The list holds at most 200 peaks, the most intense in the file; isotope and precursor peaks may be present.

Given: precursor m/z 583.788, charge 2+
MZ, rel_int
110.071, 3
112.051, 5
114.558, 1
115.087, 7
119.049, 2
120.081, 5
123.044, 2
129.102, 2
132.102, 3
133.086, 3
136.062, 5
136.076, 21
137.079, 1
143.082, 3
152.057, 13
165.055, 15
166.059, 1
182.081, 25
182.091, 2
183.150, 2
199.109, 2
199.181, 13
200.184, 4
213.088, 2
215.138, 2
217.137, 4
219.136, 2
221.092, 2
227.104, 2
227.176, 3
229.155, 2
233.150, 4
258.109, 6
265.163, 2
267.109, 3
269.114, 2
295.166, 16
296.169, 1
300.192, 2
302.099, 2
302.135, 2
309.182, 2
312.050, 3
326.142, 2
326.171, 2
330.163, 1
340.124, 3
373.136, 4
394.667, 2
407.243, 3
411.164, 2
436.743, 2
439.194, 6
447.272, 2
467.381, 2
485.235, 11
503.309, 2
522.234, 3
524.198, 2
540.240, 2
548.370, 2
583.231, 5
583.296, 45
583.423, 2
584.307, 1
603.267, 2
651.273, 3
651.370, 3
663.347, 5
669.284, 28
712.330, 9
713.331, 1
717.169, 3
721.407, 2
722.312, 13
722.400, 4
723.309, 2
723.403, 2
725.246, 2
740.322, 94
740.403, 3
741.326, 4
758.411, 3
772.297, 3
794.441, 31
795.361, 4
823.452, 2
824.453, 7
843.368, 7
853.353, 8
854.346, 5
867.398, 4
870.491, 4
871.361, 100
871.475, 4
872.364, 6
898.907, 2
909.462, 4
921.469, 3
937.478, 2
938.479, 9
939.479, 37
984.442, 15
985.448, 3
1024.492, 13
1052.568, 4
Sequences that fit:
  AADDPLVHESL | 90%
Molecular formula: C50H79N13O19 | Calculated mass: 1165.5615 Da | Protein's organism: Homo sapiens | Measured neutral mass: 1165.561 Da
Ions assigned:
794.441 y7
1024.492 y9
485.235 y4
115.087 a2
258.109 b3
909.462 y8
373.136 b4
110.071 imm(H)
143.082 b2
132.102 y1
219.136 y2
330.163 y3-H2O

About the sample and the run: Source organism: Homo sapiens. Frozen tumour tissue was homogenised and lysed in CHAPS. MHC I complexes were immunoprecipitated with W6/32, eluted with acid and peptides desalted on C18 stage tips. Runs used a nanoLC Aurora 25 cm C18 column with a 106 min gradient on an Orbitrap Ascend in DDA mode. Recorded for this sample: material: primary tumor tissue (rectum); clinical group: rectum adenocarcinoma; extract: HLA class I peptides (W6/32 immunoprecipitation). No enzymatic digestion preceded the measurement of these peptides. Analysis was carried out on Orbitrap Ascend.